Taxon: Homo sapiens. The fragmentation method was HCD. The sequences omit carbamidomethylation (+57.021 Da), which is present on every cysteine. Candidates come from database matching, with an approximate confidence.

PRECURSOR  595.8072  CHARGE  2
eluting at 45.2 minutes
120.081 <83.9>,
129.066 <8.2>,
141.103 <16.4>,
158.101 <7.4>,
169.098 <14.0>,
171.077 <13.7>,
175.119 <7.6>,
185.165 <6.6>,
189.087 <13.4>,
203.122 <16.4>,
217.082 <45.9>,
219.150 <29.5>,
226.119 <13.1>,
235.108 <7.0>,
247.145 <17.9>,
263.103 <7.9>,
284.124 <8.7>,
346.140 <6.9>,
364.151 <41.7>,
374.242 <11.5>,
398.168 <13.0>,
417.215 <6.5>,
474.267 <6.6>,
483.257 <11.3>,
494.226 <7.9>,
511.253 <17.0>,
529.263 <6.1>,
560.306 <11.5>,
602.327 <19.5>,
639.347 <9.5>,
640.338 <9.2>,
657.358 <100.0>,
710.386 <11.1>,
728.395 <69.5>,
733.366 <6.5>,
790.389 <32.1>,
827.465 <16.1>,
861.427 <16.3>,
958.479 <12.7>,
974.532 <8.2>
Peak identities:
657.36 → y6
120.08 → Imm-F
728.40 → y7
217.08 → b2
364.15 → b3
219.15 → int(FV-CO)
247.15 → int(FV)
511.25 → int(PGENL)
141.10 → int(AP-CO)
827.47 → y8
169.10 → int(AP)
189.09 → a2
226.12 → int(APG)
398.17 → int(PGEN)
374.24 → y3
560.31 → y5
710.39 → y7-H2O
639.35 → y6-H2O
640.34 → y6-NH3
284.12 → int(PGE)
974.53 → y9
263.10 → int(DF)
235.11 → int(DF-CO)
346.14 → b3-H2O
Peptide: TDFVAPGENLK (0.99)
Modifications: none; Elemental formula: C53H83N13O18; Matched intensity: 76%; Bond coverage: 6 of 10; From protein: Eukaryotic peptide chain release factor GTP-binding subunit ERF3B (GSPT2, Q8IYD1); Taxon: Homo sapiens